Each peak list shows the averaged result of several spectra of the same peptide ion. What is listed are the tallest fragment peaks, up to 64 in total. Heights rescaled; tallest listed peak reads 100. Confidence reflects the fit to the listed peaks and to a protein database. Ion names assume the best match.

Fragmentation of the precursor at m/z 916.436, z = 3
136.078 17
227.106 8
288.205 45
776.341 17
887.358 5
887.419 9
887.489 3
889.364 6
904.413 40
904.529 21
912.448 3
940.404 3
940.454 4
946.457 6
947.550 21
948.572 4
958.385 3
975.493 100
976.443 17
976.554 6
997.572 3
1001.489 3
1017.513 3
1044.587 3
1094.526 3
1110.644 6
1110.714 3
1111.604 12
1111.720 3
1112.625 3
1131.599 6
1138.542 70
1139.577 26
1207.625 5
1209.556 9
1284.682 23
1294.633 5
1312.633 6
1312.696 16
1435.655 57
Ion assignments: 136.08 -> imm. Y, 227.11 -> internal-PE, 288.21 -> y2, 776.34 -> y6, 887.36 -> y7-NH3, 887.49 -> b8-NH3, 904.41 -> y7, 904.53 -> b8, 1138.54 -> y9, 1207.63 -> b11-H2O, 1209.56 -> y10, 1284.68 -> a12, 1294.63 -> b12-H2O, 1312.70 -> b12, 1435.66 -> y12
Best candidate: LLRPGGYFAYSSPEAYAQDEEDLR
Probability: 0.90
Could also be: none found
Modified residues: none
Molecular formula: C123H179N31O41
Intensity explained: 56%
Backbone bonds with an ion: 7 of 23
Order not fixed by the main ion series: L1-F8, A9-S12, P13-E14, Y16-A17, D19-D22, L23-R24

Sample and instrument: The sample analysed here came from Zea mays. Fragmented using CID.